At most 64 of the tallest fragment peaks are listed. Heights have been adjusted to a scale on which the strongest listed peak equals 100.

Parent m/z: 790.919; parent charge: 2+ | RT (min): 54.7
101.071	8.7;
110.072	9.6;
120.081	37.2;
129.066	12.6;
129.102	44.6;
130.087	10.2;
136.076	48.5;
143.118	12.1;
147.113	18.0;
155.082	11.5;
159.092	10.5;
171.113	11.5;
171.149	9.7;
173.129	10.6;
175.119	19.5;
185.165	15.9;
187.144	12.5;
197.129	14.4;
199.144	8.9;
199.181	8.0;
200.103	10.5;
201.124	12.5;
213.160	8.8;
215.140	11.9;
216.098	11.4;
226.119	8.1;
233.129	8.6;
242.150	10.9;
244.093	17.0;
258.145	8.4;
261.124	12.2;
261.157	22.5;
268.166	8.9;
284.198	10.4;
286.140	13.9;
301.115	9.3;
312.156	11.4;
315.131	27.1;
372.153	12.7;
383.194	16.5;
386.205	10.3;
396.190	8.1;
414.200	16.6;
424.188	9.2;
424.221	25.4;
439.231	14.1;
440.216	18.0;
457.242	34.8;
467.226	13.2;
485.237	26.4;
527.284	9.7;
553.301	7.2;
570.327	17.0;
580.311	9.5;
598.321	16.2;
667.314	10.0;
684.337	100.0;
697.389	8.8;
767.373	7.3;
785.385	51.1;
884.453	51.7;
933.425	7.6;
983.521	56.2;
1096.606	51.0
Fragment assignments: y1 +K 147.11, y2 +N 261.16, y3 +Y 424.22, y5 +PY 684.34, y6 +T 785.39, y7 +V 884.45, y8 +V 983.52, y9 +L 1096.61, b2 +AG 129.07, b3 +A 200.10, b4 +D 315.13, b5 +G 372.15, b6 +L 485.24, b7 +L 598.32, b8 +V 697.39, y1-H2O 129.10, y1-NH3 130.09, y5-NH3 667.31, y6-H2O 767.37, b6-H2O 467.23, b7-H2O 580.31, a2 101.07, a6 457.24, a7 570.33, GL-CO internal 143.12, GL internal 171.11, VV-CO internal 171.15, VT-CO internal 173.13, LV-CO internal 185.17, VV internal 199.14, VT internal 201.12, LV internal 213.16, PY-CO internal 233.13, GAD internal 244.09, PY internal 261.12, GLL internal 284.20, DGL internal 286.14, GADG internal 301.12, PYY internal 424.19, Y immonium 136.08
Best match: AGADGLLVVTPYYNK
Match confidence: near certain, 99%
Alternative assignments: none found
Modifications: none | Calculated monoisotopic mass: 1579.8246 Da | Bonds covered: 12 of 14 | Neutral mass: 1579.823 Da

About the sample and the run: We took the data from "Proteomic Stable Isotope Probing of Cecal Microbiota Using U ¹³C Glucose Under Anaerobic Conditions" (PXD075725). Proteomic stable isotope probing was used to identify active members of mouse cecal microbiota that assimilate carbon from glucose. Cecal microbiota were incubated anaerobically in deoxygenated M9 medium with 100% U-13C glucose, and proteins were analysed by metaproteomics to measure 13C incorporation. Sample details: organism: mouse cecal microbiota; treatment: 100% U-13C glucose labelling; medium: deoxygenated M9 medium with 0.3 g/L sodium thioglycolate; setting: anaerobic incubation. Cleavage enzyme: trypsin. Instrument: Orbitrap Fusion Lumos; fragmentation: HCD.